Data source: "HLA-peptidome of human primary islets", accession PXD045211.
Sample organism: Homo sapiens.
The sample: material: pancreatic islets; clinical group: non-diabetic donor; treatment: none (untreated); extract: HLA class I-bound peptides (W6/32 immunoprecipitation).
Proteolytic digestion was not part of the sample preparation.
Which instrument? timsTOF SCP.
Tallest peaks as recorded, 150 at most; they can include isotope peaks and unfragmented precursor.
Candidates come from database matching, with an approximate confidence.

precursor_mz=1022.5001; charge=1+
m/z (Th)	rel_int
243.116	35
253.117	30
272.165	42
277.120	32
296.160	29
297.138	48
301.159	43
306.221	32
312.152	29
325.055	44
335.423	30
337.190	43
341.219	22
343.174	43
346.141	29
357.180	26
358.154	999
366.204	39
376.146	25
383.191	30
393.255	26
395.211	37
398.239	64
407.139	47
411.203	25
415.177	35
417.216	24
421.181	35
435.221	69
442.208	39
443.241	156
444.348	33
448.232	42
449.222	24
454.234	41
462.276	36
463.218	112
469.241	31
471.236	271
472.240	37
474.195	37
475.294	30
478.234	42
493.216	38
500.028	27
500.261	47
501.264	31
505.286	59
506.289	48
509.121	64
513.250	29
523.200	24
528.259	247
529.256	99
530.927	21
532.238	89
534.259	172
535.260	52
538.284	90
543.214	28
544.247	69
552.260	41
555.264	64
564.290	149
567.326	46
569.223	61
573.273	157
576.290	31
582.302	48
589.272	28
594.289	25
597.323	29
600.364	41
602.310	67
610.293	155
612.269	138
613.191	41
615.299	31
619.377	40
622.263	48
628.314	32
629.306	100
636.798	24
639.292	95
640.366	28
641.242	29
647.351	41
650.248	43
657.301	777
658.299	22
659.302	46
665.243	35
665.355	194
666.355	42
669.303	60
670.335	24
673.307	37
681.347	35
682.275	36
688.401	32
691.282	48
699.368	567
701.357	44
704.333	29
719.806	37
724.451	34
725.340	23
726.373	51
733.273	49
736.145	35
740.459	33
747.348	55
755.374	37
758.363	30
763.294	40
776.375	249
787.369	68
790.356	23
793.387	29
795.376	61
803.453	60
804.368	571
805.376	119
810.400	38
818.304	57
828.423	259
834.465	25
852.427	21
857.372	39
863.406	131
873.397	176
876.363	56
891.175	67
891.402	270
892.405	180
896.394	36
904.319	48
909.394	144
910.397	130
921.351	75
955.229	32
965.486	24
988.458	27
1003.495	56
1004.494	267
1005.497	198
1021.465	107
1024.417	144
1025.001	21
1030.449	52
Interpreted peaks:
* 366.204 = y3
* 552.260 = y5
* 665.355 = y6
* 828.423 = y7
* 965.486 = y8
* 358.154 = b3
* 471.236 = b4
* 528.259 = b5
* 657.301 = b6
* 804.368 = b7
* 891.402 = b8
* 534.259 = y5-H2O
* 647.351 = y6-H2O
* 810.400 = y7-H2O
* 639.292 = b6-H2O
* 873.397 = b8-H2O
* 443.241 = a4
* 500.261 = a5
* 629.306 = a6
* 776.375 = a7
* 863.406 = a8
* 1004.494 = p-H2O
* 277.120 = internal EF
* 463.218 = internal YLGE
* 472.240 = b4 isotope
* 501.264 = a5 isotope
* 529.256 = b5 isotope
* 535.260 = y5-H2O isotope
* 658.299 = b6 isotope
* 666.355 = y6 isotope
* 805.376 = b7 isotope
* 892.405 = b8 isotope
* 1005.497 = p-H2O isotope
Possible sequences:
  GHYLGEFSI, 0.99
Theoretical neutral mass: 1021.4869 Da
Share of listed intensity explained: 50%
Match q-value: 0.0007
Protein: Small ribosomal subunit protein uS19 (RPS15, P62841)
Measured neutral mass: 1021.493 Da